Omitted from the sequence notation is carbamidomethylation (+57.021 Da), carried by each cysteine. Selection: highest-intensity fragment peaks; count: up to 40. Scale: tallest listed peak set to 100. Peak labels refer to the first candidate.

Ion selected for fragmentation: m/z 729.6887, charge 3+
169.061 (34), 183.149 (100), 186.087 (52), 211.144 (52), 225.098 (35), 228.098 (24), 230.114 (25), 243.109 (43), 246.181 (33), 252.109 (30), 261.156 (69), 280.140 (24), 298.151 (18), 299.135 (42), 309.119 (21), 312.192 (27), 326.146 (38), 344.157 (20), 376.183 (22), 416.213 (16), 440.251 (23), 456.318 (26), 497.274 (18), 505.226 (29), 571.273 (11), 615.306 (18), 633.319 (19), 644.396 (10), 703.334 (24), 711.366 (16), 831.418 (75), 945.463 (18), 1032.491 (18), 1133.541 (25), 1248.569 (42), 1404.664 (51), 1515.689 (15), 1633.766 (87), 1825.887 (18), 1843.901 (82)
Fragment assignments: {"261.156": "y2 +NK", "376.183": "y3 +D", "505.226": "y4 +E", "633.319": "y5 +K", "831.418": "y7 +PT", "416.213": "y7 2+", "945.463": "y8 +N", "1032.491": "y9 +S", "1133.541": "y10 +T", "1248.569": "y11 +D", "1404.664": "y13 +GV", "1633.766": "y15 +TQ", "1843.901": "y17 +PI", "186.087": "b2 +AN", "243.109": "b3 +G", "344.157": "b4 +T", "615.306": "y5-H2O", "1515.689": "y14-NH3", "1825.887": "y17-H2O", "169.061": "b2-NH3", "225.098": "b3-H2O", "326.146": "b4-H2O", "183.149": "internal-PI-CO", "211.144": "internal-PI", "230.114": "internal-TQ", "299.135": "internal-SNP", "312.192": "internal-TPI", "440.251": "internal-PITQ", "497.274": "internal-PITQG", "571.273": "internal-PTKED"}
Putative IDs:
1. ANGTPITQGVDTSNPTKEDNK, 0.99
Modifications: none | Elemental formula: C89H147N27O37 | Calculated monoisotopic mass: 2186.0451 Da | Precursor mass error: -0.4 ppm | Matched intensity: 83% | Bond coverage: 14 of 20

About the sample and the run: Digested with trypsin. What were the spectra measured on? Q Exactive.